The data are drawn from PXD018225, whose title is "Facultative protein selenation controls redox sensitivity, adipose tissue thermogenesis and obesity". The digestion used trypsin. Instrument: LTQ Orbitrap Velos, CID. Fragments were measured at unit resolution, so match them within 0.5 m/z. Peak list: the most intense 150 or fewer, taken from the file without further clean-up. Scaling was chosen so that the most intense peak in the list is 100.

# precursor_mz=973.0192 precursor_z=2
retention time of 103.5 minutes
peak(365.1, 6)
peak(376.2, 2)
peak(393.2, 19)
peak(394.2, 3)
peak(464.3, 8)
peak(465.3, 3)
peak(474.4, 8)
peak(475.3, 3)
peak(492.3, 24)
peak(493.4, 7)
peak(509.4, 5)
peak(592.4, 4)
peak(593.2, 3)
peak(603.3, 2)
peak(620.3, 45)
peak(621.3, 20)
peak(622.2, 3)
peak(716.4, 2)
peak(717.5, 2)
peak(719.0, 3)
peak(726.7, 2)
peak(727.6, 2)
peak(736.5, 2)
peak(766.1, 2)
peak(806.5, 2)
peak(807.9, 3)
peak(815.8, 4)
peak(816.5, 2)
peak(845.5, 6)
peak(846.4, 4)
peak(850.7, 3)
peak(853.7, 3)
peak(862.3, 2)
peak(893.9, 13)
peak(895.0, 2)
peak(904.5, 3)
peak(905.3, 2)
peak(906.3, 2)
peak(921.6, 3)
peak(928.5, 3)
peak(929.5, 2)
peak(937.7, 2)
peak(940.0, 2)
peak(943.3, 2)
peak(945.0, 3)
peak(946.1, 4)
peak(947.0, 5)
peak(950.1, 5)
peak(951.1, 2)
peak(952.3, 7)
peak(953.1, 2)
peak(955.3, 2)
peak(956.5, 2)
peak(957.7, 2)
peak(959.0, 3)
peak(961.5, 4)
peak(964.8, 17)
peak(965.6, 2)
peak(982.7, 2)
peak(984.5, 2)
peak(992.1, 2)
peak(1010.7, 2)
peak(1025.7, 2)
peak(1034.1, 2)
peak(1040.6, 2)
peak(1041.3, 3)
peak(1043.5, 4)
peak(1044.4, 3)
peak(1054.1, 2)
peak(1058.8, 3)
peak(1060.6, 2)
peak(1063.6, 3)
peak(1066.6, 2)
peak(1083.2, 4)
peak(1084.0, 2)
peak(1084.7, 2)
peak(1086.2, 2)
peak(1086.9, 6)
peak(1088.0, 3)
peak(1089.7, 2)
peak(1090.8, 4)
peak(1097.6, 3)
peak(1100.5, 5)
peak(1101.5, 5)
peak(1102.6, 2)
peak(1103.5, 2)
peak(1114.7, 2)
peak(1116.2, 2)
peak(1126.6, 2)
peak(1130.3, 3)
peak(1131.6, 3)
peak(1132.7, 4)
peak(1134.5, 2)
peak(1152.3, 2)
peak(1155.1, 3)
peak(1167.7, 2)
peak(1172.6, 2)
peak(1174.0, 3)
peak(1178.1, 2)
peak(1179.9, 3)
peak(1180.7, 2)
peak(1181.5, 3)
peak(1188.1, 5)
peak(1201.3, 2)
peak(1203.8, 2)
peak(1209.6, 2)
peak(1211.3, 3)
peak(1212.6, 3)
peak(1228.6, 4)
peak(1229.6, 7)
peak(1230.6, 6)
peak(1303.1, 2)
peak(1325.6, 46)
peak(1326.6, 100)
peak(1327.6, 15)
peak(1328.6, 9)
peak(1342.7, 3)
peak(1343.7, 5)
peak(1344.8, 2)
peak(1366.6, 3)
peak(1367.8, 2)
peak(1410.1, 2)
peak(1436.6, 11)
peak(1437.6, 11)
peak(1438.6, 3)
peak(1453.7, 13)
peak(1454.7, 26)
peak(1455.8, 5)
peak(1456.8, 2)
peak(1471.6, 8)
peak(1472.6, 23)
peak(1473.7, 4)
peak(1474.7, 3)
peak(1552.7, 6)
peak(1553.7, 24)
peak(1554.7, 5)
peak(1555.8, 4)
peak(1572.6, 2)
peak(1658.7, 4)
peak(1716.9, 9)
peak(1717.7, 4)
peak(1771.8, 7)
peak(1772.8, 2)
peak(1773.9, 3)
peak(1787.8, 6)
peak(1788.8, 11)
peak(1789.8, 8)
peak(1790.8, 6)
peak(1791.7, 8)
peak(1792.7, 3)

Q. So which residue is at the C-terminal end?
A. R = arginine.

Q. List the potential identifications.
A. [TMT6plex]-YVQPQGC[Nethylmaleimide]VLEWIR [very high, 99%]

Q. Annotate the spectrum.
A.
393.2: b1
394.2: b1 M+1
464.3: a2
492.3: b2
493.4: b2 M+1
592.4: a3
620.3: b3
621.3: b3 M+1
716.4: y5
845.5: b5
846.4: b5 M+1
964.8: parent-NH3++
1043.5: y7
1044.4: y7 M+1
1100.5: y8
1212.6: b8-NH3
1228.6: y9
1229.6: b8
1230.6: b8 M+1
1325.6: y10
1342.7: b9
1436.6: y11-NH3
1437.6: y11-NH3 M+1
1453.7: y11
1454.7: b10-NH3
1455.8: b10-NH3 M+1
1471.6: b10
1552.7: y12